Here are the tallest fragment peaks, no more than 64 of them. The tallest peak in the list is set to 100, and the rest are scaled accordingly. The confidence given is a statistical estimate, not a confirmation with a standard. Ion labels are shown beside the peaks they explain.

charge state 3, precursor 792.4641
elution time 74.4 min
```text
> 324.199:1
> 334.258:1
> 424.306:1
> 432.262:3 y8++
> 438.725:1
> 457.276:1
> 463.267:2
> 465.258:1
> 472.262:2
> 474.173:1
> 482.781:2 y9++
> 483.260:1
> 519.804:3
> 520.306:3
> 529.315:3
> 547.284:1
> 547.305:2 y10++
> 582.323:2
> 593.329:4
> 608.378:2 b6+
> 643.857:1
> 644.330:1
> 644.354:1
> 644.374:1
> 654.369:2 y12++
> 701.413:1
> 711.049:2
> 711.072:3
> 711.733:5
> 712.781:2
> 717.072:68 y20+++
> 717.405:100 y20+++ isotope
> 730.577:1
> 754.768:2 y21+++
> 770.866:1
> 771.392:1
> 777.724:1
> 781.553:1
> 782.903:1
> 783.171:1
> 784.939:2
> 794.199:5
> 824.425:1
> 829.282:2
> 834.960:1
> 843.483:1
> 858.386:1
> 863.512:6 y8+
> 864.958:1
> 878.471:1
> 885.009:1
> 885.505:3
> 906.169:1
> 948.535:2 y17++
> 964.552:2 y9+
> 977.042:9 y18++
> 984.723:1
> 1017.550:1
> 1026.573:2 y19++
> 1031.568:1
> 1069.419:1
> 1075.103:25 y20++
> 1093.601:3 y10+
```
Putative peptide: LLPVGQTVFITIETPD[Dehydrated]GIPVKR
Match probability: 0.35
Neutral mass: 2374.370 Da

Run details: Sample: Bos taurus. Microbial cells washed off faeces with tert-butanol/Tween buffer, bead-beaten in SDS lysis buffer, cleaned by SDS-PAGE, in-gel trypsin digestion; nano-LC-MS/MS on a timsTOF Pro. Sample conditions: material: feces; setting: rewilded free-ranging herd, forest and coastal foraging; extract: microbial cell protein, in-gel tryptic digest. Digested with trypsin. MS/MS acquired on timsTOF Pro.